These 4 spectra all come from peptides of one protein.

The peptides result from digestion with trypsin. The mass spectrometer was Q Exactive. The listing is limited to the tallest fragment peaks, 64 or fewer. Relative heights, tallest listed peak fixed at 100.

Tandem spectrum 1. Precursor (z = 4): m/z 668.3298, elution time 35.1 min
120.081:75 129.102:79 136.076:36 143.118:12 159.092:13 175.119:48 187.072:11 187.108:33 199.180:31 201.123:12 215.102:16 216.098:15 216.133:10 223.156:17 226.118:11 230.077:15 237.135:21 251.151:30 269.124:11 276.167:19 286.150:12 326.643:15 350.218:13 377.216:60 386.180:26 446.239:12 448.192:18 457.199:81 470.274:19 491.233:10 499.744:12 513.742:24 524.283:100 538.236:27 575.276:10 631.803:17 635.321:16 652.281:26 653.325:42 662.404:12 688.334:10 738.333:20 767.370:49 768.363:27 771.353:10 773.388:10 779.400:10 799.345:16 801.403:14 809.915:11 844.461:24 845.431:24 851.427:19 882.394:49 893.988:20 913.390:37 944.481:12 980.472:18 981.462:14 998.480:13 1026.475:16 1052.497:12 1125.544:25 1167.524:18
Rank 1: ERHDGGFNIVHLKDAVDNEFTTR (prob. 0.99)
Labelled peaks: 120.081 F immonium | 175.119 y1 | 187.072 internal DA | 187.108 internal VD-CO | 215.102 internal VD | 223.156 internal HL-CO | 230.077 internal DN | 237.135 internal VH | 251.151 internal HL | 269.124 b2-NH3 | 276.167 y2 | 286.150 b2 | 326.643 b6^2 | 350.218 internal IVH | 377.216 y3 | 448.192 b8-H2O^2 | 457.199 b8^2 | 491.233 y8^2 | 513.742 b9^2 | 524.283 y4 | 538.236 b4 | 631.803 b11^2 | 635.321 b17^3 | 652.281 b6 | 653.325 y5 | 767.370 y6 | 771.353 a7 | 773.388 y13^2 | 799.345 b7 | 801.403 b14-NH3^2 | 809.915 b14^2 | 845.431 b15^2 | 882.394 y7 | 913.390 b8 | 981.462 y8 | 998.480 a9 | 1026.475 b9 | 1052.497 y9 | 1125.544 b10 | 1167.524 y10

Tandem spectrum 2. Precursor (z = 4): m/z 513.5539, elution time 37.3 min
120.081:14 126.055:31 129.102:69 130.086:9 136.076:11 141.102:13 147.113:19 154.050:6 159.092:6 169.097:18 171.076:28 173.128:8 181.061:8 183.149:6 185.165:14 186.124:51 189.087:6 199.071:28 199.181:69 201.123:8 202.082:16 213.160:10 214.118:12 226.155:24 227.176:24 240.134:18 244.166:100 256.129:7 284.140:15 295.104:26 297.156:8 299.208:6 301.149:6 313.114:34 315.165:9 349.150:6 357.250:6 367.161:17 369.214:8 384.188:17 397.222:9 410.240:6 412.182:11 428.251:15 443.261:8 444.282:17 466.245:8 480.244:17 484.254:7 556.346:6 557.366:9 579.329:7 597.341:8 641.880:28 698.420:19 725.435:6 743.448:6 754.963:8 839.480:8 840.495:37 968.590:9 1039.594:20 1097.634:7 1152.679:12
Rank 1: ESNVIIIGKEKPWISLPK (prob. 0.99)
Labelled peaks: 129.102 y1-H2O | 130.086 y1-NH3 | 147.113 y1 | 159.092 W immonium | 189.087 a2 | 199.071 b2-H2O | 226.155 y2-H2O | 244.166 y2 | 297.156 internal GKE-H2O | 299.208 internal IGK | 301.149 internal SNV | 313.114 b3-H2O | 315.165 internal GKE | 357.250 y3 | 397.222 internal PWI | 412.182 b4-H2O | 428.251 y11^3 | 443.261 internal GKEK | 444.282 y4 | 484.254 internal PWIS | 557.366 y5 | 597.341 internal PWISL | 641.880 y11^2 | 698.420 y12^2 | 725.435 y6-H2O | 743.448 y6 | 754.963 y13^2 | 840.495 y7 | 968.590 y8 | 1097.634 y9

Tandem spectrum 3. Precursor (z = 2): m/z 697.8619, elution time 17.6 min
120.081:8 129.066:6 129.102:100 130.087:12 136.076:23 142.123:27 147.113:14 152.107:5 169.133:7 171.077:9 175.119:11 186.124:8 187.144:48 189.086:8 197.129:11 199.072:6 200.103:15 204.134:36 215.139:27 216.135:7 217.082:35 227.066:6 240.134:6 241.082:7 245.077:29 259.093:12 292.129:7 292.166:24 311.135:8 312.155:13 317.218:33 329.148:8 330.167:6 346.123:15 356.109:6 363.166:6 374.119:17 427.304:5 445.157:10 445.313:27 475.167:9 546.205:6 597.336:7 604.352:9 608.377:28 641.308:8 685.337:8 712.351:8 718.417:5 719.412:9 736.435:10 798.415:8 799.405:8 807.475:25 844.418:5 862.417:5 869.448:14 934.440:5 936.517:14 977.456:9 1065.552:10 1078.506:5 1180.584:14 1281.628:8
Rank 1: ITDEEAQYKLGK (prob. 0.99)
Labelled peaks: 129.102 y1-H2O | 130.087 y1-NH3 | 136.076 Y immonium | 147.113 y1 | 186.124 y2-H2O | 187.144 a2 | 189.086 internal TD-CO | 197.129 b2-H2O | 199.072 internal TD-H2O | 200.103 internal AQ | 204.134 y2 | 215.139 b2 | 217.082 internal TD | 227.066 internal DE-H2O | 241.082 internal EE-H2O | 245.077 internal DE | 259.093 internal EE | 292.129 internal QY | 292.166 internal YK | 311.135 internal EAQ-H2O | 312.155 b3-H2O | 317.218 y3 | 329.148 internal EAQ | 330.167 b3 | 346.123 internal TDE | 356.109 internal DEE-H2O | 363.166 internal AQY | 374.119 internal DEE | 427.304 y4-H2O | 445.157 internal DEEA | 445.313 y4 | 475.167 internal TDEE | 608.377 y5 | 719.412 y6-NH3 | 736.435 y6 | 807.475 y7 | 936.517 y8 | 1065.552 y9 | 1078.506 b9 | 1180.584 y10 | 1281.628 y11

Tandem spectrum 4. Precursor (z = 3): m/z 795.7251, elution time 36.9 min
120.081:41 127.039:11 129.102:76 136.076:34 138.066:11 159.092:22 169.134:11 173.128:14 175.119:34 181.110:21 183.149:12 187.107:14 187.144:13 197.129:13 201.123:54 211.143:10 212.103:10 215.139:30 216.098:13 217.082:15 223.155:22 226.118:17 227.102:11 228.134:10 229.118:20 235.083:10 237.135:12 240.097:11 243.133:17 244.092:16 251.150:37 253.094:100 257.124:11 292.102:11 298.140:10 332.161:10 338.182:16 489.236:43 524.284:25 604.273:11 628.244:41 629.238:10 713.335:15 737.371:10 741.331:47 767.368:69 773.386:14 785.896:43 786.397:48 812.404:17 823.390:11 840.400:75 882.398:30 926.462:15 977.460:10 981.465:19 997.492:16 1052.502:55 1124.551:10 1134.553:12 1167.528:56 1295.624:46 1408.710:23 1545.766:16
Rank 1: HDGGFNIVHLKDAVDNEFTTR (prob. 0.99)
Labelled peaks: 120.081 F immonium | 175.119 y1 | 216.098 internal NE-CO | 223.155 internal HL-CO | 228.134 internal NI | 235.083 b2-H2O | 237.135 internal VH | 244.092 internal NE | 251.150 internal HL | 253.094 b2 | 292.102 b3-H2O | 489.236 b9^2 | 524.284 y4 | 628.244 b6 | 713.335 a7 | 741.331 b7 | 767.368 y6 | 773.386 y13^2 | 812.404 a8 | 840.400 b8 | 882.398 y7 | 977.460 b9 | 981.465 y8 | 1052.502 y9 | 1124.551 y20^2 | 1167.528 y10 | 1295.624 y11 | 1408.710 y12 | 1545.766 y13

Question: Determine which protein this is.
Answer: 40S ribosomal protein S4 (AA0117_g1946, A0A177E256, Alternaria alternata).

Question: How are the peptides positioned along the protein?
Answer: ITDEEAQYKLGK (114-125), ERHDGGFNIVHLKDAVDNEFTTR (199-221), HDGGFNIVHLKDAVDNEFTTR (201-221), ESNVIIIGKEKPWISLPK (222-239).

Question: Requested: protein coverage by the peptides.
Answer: The peptides cover 53 of the 261 residues, i.e. 20%.